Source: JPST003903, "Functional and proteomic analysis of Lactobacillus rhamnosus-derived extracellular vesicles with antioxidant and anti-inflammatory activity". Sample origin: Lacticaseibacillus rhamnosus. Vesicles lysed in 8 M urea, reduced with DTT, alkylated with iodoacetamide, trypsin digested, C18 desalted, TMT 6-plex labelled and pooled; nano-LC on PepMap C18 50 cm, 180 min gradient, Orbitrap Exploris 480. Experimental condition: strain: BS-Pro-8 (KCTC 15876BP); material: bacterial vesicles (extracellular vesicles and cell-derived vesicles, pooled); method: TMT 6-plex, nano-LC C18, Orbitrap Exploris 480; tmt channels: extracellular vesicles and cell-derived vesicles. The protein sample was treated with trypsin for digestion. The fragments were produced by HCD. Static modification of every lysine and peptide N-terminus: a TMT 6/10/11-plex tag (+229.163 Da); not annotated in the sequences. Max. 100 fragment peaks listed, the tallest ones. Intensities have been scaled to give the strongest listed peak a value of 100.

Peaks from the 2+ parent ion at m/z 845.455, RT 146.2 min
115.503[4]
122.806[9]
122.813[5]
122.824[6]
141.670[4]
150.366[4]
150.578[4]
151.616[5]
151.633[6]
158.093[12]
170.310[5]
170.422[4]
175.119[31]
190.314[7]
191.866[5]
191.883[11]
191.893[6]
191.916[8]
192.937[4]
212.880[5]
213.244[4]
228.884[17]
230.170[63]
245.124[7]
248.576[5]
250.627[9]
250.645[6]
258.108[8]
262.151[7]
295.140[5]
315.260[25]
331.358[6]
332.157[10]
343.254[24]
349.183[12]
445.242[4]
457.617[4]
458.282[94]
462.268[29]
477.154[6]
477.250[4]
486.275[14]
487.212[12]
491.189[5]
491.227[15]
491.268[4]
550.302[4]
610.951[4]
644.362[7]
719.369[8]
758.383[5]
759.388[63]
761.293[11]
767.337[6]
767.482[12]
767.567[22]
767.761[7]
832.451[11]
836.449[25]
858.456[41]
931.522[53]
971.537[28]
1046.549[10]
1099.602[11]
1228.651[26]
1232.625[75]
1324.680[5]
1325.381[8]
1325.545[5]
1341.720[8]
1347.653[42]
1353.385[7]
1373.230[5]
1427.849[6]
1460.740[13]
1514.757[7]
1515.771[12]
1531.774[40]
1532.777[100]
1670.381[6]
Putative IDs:
  IDWDVLQEISSR (confident)
Molecular formula: C72[13C]4H121N18[15N]O24
Theoretical neutral mass: 1688.8936 Da
Matched intensity: 59%
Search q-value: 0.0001
From protein: GMP synthase [glutamine-hydrolyzing] (guaA, O85192)
Location: 480-491
Taxon: Lacticaseibacillus rhamnosus
Matched peaks:
m/z 158.093: y1-17
m/z 175.119: y1
m/z 230.170: whole tag
m/z 245.124: y2-17
m/z 258.108: internal QE
m/z 262.151: y2
m/z 315.260: a1
m/z 332.157: y3-17
m/z 343.254: b1
m/z 349.183: y3
m/z 445.242: y4-17
m/z 458.282: b2
m/z 462.268: y4
m/z 644.362: b3
m/z 719.369: y6
m/z 759.388: b4
m/z 832.451: y7
m/z 836.449: precursor-18^2+
m/z 858.456: b5
m/z 931.522: y8
m/z 971.537: b6
m/z 1046.549: y9
m/z 1099.602: b7
m/z 1228.651: b8
m/z 1232.625: y10
m/z 1341.720: b9
m/z 1347.653: y11